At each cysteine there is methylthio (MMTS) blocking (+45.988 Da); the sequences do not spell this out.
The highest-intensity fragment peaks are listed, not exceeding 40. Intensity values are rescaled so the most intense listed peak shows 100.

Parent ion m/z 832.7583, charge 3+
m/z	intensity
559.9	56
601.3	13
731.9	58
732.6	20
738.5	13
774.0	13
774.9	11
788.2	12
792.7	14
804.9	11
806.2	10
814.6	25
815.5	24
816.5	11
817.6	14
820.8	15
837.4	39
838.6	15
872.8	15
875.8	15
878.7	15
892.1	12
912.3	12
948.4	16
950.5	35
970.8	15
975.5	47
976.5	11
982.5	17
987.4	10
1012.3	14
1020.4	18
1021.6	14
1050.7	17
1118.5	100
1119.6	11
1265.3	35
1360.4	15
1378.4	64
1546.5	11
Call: VSDEGIEQEYDLPALPALVFYK
Chance of being right: 0.90
Other possibilities: none
Elemental formula: C116H174N24O37 | Mass error: +2.4 ppm | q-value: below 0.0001 | Source protein: Thioredoxin domain-containing protein (BEMITA_LOCUS10480, A0A9P0F4Q0) | Location: 752-773 | Organism: Bemisia tabaci | Precursor neutral mass: 2495.253 Da | Stretches of unproven order: V1-I6, E7-E9, Y10-D11, A17-L18, F20-K22
Fragment ions:
559.9	56	y10^2+
601.3	13	b6
731.9	58	n/a
732.6	20	n/a
738.5	13	b13^2+
774.0	13	b14^2+
774.9	11	n/a
788.2	12	n/a
792.7	14	n/a
804.9	11	n/a
806.2	10	n/a
814.6	25	n/a
815.5	24	n/a
816.5	11	n/a
817.6	14	n/a
820.8	15	n/a
837.4	39	y7
838.6	15	y7 isotope
872.8	15	n/a
875.8	15	n/a
878.7	15	b16^2+
892.1	12	n/a
912.3	12	n/a
948.4	16	y16^2+
950.5	35	y8
970.8	15	b18^2+
975.5	47	n/a
976.5	11	n/a
982.5	17	n/a
987.4	10	b9
1012.3	14	n/a
1020.4	18	b19^2+
1021.6	14	n/a
1050.7	17	n/a
1118.5	100	y10
1119.6	11	y10 isotope
1265.3	35	b11
1360.4	15	b12-18
1378.4	64	b12
1546.5	11	b14

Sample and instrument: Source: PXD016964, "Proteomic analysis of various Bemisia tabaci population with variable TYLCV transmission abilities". Sample from Bemisia tabaci. The sample: material: whole adult insects; medium: cotton seedlings. Protease: trypsin. Run on LTQ Orbitrap Velos. MS2 resolution: low (0.5 m/z tolerance).